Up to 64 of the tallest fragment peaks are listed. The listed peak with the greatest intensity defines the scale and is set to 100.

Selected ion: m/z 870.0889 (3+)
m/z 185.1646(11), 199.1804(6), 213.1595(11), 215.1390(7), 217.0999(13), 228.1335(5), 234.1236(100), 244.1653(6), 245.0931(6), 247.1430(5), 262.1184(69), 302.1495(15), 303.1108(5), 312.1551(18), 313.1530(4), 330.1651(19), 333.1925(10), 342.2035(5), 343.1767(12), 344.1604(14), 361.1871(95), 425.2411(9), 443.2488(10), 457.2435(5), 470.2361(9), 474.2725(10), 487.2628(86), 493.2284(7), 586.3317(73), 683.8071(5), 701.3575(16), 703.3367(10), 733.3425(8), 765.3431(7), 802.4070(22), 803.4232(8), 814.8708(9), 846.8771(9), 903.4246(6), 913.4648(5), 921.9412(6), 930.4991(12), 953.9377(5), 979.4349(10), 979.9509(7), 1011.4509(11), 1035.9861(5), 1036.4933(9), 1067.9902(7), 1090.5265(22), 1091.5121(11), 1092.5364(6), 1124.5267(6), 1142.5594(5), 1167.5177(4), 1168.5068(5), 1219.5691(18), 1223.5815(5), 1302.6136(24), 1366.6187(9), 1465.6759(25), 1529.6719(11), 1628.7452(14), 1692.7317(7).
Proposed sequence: NFVLLDTLYYM(ox)EC(cam)KTDVPNTR (99%)
Modifications: oxidation on M11 and carbamidomethylation on C13
Elemental formula: C115H178N28O37S2
Monoisotopic mass: 2607.2349 Da
Explained intensity: 87%
Backbone bonds with an ion: 16 of 20
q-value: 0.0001
From protein: Sushi domain-containing protein (DPMN_097607, A0A9D4R5W0)
Protein positions: 132-152
Taxon: Dreissena polymorpha
Measured neutral mass: 2607.245 Da
Stretches of unproven order: N1-F2, P18-R21
Assigned peaks: internal VL-CO (185.1646) | internal VL (213.1595) | internal TL (215.1390) | a2 (234.1236) | b2-NH3 (245.0931) | internal FV (247.1430) | b2 (262.1184) | internal DVP (312.1551) | internal PNT (313.1530) | internal LDT (330.1651) | a3 (333.1925) | internal LLD (342.2035) | b3-H2O (343.1767) | b3-NH3 (344.1604) | b3 (361.1871) | internal LLDT (443.2488) | b4-NH3 (457.2435) | y4-NH3 (470.2361) | b4 (474.2725) | y4 (487.2628) | internal DTLY (493.2284) | y5 (586.3317) | y11^2+ (683.8071) | y6 (701.3575) | y12-CH4SO^2+ (733.3425) | y12^2+ (765.3431) | y7 (802.4070) | b7 (803.4232) | y13-CH4SO^2+ (814.8708) | y13^2+ (846.8771) | y14^2+ (903.4246) | y8-NH3 (913.4648) | y15-CH4SO^2+ (921.9412) | y8 (930.4991) | y15^2+ (953.9377) | y16^2+ (1011.4509) | y17^2+ (1067.9902) | y9 (1090.5265) | y18-CH4SO^2+ (1092.5364) | y18^2+ (1124.5267) | y10 (1219.5691) | y11-CH4SO (1302.6136) | y11 (1366.6187) | y12-CH4SO (1465.6759) | y12 (1529.6719) | y13-CH4SO (1628.7452) | y13 (1692.7317)

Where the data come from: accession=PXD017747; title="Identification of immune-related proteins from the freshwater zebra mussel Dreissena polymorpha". Material from Dreissena polymorpha was analysed. The digest was prepared with trypsin. Acquisition instrument: Q Exactive HF.